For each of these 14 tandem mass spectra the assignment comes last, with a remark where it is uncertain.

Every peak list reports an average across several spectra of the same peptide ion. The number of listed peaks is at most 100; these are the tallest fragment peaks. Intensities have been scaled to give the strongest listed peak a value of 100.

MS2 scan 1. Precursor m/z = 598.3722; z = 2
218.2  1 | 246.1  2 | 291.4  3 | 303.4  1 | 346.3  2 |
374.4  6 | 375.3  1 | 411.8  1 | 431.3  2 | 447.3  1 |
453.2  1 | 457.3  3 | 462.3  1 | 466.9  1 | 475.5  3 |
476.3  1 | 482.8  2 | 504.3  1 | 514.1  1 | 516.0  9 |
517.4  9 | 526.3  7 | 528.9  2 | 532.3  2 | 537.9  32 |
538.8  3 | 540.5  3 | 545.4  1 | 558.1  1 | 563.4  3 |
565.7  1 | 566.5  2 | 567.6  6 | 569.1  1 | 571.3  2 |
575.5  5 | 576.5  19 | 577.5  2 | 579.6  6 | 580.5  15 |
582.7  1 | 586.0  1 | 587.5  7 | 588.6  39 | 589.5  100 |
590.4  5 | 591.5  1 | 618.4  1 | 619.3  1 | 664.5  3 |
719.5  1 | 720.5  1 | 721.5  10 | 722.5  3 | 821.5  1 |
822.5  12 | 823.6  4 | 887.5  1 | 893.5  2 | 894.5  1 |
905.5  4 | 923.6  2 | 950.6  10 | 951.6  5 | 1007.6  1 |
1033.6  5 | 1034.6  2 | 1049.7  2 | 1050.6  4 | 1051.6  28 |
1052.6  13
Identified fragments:
b1	246.1
y1	291.4
a3	346.3
b3	374.4
b3 M+1	375.3
b4-H2O	457.3
y2	563.4
precursor-H2O^2	589.5
y3	664.5
y4	721.5
y4 M+1	722.5
y5	822.5
y5 M+1	823.6
b7	905.5
y7	950.6
y7 M+1	951.6
Top candidate: [+144.1021]-TGATGTK[+144.1021]K[+144.1021]
Confidence: 0.99
Mods: an iTRAQ 4-plex tag on the N-terminus, an iTRAQ 4-plex tag on K7 and an iTRAQ 4-plex tag on K8; Formula: C43[13C]9H94N13[15N]3O15; Calculated monoisotopic mass: 1194.7298 Da; Order not shown by the fragments: G2-A3

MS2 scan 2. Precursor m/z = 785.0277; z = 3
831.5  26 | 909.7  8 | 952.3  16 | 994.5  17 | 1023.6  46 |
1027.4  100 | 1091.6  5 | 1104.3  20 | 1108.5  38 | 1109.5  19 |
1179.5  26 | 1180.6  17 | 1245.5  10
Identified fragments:
y15^2	952.3
y17^2	1023.6
b8	1027.4
y8-NH3	1091.6
y8	1108.5
y8 M+1	1109.5
y9	1179.5
y9 M+1	1180.6
b10	1245.5
Top candidate: [+144.1021]-YAADEDAFFADYAEAHMK[+144.1021]
Confidence: 0.90
Mods: an iTRAQ 4-plex tag on the N-terminus and an iTRAQ 4-plex tag on K18; Formula: C101[13C]6H149N23[15N]2O33S; Calculated monoisotopic mass: 2352.0612 Da; Order not shown by the fragments: D4-F8, D11-K18

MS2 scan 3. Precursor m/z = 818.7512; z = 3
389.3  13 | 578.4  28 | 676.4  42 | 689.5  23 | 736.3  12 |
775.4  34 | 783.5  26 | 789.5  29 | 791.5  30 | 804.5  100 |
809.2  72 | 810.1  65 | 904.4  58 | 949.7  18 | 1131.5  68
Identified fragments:
y5	676.4
y7	804.5
y17^2	904.4
b9	1131.5
Top candidate: [+144.1021]-FQEVPETGVSFADVAGADQAK[+144.1021]
Confidence: 0.60

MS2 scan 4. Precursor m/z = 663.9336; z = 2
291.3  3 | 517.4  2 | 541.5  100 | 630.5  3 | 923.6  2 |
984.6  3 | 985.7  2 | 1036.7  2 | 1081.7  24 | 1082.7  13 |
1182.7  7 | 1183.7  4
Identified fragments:
y1	291.3
y3	517.4
y9^2	541.5
y4	630.5
b8	923.6
y8	984.6
y8 M+1	985.7
b9	1036.7
y9	1081.7
y9 M+1	1082.7
Top candidate: [+144.1021]-TPPASVLLLK[+144.1021]
Confidence: 0.99
Mods: an iTRAQ 4-plex tag on the N-terminus and an iTRAQ 4-plex tag on K10; Formula: C57[13C]6H111N13[15N]2O15; Calculated monoisotopic mass: 1325.8526 Da; Order not shown by the fragments: P3-V6

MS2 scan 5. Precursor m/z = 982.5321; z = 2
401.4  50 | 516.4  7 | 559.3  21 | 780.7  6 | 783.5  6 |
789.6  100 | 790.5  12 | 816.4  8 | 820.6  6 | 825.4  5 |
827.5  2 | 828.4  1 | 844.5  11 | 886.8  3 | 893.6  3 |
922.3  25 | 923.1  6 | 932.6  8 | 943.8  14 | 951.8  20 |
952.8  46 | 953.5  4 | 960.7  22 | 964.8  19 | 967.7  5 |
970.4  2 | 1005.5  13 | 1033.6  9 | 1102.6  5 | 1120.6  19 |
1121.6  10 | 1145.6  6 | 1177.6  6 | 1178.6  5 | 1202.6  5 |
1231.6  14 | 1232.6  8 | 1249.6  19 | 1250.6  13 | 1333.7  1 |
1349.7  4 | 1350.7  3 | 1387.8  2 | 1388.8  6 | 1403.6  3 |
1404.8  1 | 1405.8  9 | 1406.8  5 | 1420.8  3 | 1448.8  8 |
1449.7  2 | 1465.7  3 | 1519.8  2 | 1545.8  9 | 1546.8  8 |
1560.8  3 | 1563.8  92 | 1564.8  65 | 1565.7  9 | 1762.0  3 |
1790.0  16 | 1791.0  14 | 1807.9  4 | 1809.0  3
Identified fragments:
y3	401.4
y4	516.4
b4	559.3
y14^2	789.6
a6	816.4
b6-NH3	827.5
b6	844.5
y8	932.6
y9	1033.6
y10-H2O	1102.6
y10	1120.6
y10 M+1	1121.6
b9	1145.6
b10	1202.6
y11-H2O	1231.6
y11	1249.6
y11 M+1	1250.6
b11	1349.7
b11 M+1	1350.7
y12-H2O	1387.8
y12-NH3	1388.8
y12	1405.8
y12 M+1	1406.8
a12	1420.8
b12	1448.8
b12 M+1	1449.7
b13-H2O	1545.8
y14-NH3	1560.8
b13	1563.8
b13 M+1	1564.8
a15	1762.0
b15	1790.0
b15 M+1	1791.0
Top candidate: [+144.1021]-LEGDRESTLGFVDLLR
Confidence: 0.99
Mods: an iTRAQ 4-plex tag on the N-terminus; Formula: C83[13C]3H142N23[15N]O28; Calculated monoisotopic mass: 1963.0496 Da; Order not shown by the fragments: L1-E2, G3-D4

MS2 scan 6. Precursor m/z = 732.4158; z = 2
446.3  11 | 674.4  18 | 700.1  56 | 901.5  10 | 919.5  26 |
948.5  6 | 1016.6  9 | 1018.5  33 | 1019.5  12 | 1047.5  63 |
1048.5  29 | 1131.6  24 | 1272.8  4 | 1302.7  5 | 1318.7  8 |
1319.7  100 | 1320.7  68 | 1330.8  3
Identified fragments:
y4	446.3
b3	674.4
y8-NH3	901.5
a5	919.5
b6	1018.5
b6 M+1	1019.5
y9	1047.5
y9 M+1	1048.5
b7	1131.6
b9-NH3	1272.8
Top candidate: [+144.1021]-K[+144.1021]EQC[+57.0215]LALGTR
Confidence: 0.90
Mods: an iTRAQ 4-plex tag on the N-terminus, an iTRAQ 4-plex tag on K1 and carbamidomethylation on C4; Formula: C56[13C]6H110N18[15N]2O18S; Calculated monoisotopic mass: 1462.8170 Da; Order not shown by the fragments: E2-Q3, C4-A6, G8-R10

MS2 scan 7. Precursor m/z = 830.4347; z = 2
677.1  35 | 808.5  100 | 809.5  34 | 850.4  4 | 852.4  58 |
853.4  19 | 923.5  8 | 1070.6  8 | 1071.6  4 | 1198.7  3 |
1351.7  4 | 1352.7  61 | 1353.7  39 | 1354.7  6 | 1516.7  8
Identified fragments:
y12^2	677.1
y6	808.5
y6 M+1	809.5
b7	852.4
b7 M+1	853.4
y7	923.5
y8	1070.6
y8 M+1	1071.6
y10	1198.7
b12-H2O	1351.7
y12	1352.7
y12 M+1	1353.7
Top candidate: [+144.1021]-YPGGAFDPLGYSK[+144.1021]
Confidence: 0.90
Mods: an iTRAQ 4-plex tag on the N-terminus and an iTRAQ 4-plex tag on K13; Formula: C73[13C]6H114N16[15N]2O21; Calculated monoisotopic mass: 1658.8548 Da; Order not shown by the fragments: P2-G3, G4-A5, P8-K13

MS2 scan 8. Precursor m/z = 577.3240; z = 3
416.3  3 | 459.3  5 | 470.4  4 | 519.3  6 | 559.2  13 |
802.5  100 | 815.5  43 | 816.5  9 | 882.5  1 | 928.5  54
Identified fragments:
b3	459.3
y3	519.3
y4-NH3	559.2
y6	802.5
b7	815.5
b7 M+1	816.5
b8	928.5
Top candidate: [+144.1021]-EGQSIGVIPEGIDK[+144.1021]
Confidence: 0.90
Mods: an iTRAQ 4-plex tag on the N-terminus and an iTRAQ 4-plex tag on K14; Formula: C70[13C]6H128N18[15N]2O25; Calculated monoisotopic mass: 1728.9501 Da; Order not shown by the fragments: E1-Q3, S4-V7, P9-G11, I12-K14

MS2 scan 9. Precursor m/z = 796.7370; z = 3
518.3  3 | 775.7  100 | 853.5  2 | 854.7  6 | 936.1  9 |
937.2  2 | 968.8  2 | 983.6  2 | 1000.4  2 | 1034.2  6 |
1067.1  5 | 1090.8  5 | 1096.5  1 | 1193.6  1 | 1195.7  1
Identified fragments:
b3	518.3
y13^2	854.7
y14^2	936.1
b7	983.6
y15^2	1000.4
b8	1096.5
y8	1193.6
b9	1195.7
Top candidate: [+144.1021]-LMEYGNMLVM[+15.9949]EQENVK[+144.1021]R
Confidence: 0.90
Mods: an iTRAQ 4-plex tag on the N-terminus, oxidation on M10 and an iTRAQ 4-plex tag on K16; Formula: C96[13C]6H170N26[15N]2O31S3; Calculated monoisotopic mass: 2387.1891 Da; Order not shown by the fragments: L1-M2, G5-M7, M10-R17

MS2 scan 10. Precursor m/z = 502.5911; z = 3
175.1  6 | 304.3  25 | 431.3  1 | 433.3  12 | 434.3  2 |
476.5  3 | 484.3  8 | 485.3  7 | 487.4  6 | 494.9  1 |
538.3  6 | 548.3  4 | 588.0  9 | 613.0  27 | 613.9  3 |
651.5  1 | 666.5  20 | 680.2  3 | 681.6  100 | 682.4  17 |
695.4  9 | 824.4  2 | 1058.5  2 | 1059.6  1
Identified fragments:
y1	175.1
y2	304.3
y3	433.3
y3 M+1	434.3
y7^2	476.5
y4	548.3
y8^2	613.0
b8^2	666.5
y5	695.4
y6	824.4
Top candidate: [+144.1021]-HK[+144.1021]QEFDEER
Confidence: 0.99
Mods: an iTRAQ 4-plex tag on the N-terminus and an iTRAQ 4-plex tag on K2; Formula: C59[13C]6H100N18[15N]2O21; Calculated monoisotopic mass: 1504.7514 Da; Order not shown by the fragments: none

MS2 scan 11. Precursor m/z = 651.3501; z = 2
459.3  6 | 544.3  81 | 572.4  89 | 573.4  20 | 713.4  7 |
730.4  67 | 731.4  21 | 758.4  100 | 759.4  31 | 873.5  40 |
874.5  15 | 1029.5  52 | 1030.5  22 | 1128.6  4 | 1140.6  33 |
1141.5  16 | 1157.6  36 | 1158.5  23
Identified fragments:
y4	459.3
b4	544.3
y5	572.4
y5 M+1	573.4
b6-NH3	713.4
b6	730.4
b6 M+1	731.4
y7	758.4
y7 M+1	759.4
y8	873.5
y8 M+1	874.5
y10	1029.5
y10 M+1	1030.5
Top candidate: [+144.1021]-QGVDADINGLR
Confidence: 0.99
Mods: an iTRAQ 4-plex tag on the N-terminus; Formula: C51[13C]3H92N17[15N]O19; Calculated monoisotopic mass: 1300.6857 Da; Order not shown by the fragments: G2-V3, A5-D6, N8-R11

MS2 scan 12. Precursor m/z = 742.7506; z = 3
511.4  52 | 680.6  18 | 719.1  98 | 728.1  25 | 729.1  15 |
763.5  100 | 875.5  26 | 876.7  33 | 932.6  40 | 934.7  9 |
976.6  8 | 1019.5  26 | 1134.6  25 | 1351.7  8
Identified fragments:
b6^2	511.4
y7	875.5
y8	932.6
y9	1019.5
y10	1134.6
b10	1351.7
Top candidate: [+144.1021]-K[+144.1021]AEQYLADSGIPYTIIR
Confidence: 0.90
Mods: an iTRAQ 4-plex tag on the N-terminus and an iTRAQ 4-plex tag on K1; Formula: C96[13C]6H164N24[15N]2O29; Calculated monoisotopic mass: 2225.2300 Da; Order not shown by the fragments: K1-L6, I11-R17

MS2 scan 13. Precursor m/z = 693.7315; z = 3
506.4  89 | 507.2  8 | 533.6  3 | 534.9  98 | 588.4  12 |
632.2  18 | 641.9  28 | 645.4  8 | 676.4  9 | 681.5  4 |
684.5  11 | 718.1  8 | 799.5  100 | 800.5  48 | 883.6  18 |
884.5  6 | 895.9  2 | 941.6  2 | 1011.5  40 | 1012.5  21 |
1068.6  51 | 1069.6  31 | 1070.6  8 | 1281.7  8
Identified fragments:
y9^2	506.4
b9^2	534.9
y4	588.4
b11-H2O^2 or b11-NH3^2	632.2
y5	645.4
y6-H2O	684.5
b13^2	718.1
y7	799.5
y7 M+1	800.5
b7	883.6
b7 M+1	884.5
y9	1011.5
y9 M+1	1012.5
b9	1068.6
b9 M+1	1069.6
Top candidate: [+144.1021]-RLVAAIDGQPDPGGPTVK[+144.1021]
Confidence: 0.90
Mods: an iTRAQ 4-plex tag on the N-terminus and an iTRAQ 4-plex tag on K18; Formula: C86[13C]6H155N25[15N]2O27; Calculated monoisotopic mass: 2078.1728 Da; Order not shown by the fragments: R1-D7, G8-Q9, P10-D11, P12-G13, P15-K18

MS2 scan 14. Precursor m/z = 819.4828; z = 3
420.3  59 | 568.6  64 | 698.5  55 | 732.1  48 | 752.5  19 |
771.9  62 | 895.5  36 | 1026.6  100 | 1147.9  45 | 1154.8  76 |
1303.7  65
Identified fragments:
y7-NH3	895.5
b12	1303.7
Top candidate: [+144.1021]-AGRPIPVPNSGIQISQLGHVK[+144.1021]
Confidence: 0.60

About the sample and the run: The biological source of the sample is Arabidopsis thaliana. Acquired with CID fragmentation. Fragment tolerance: 0.5 m/z.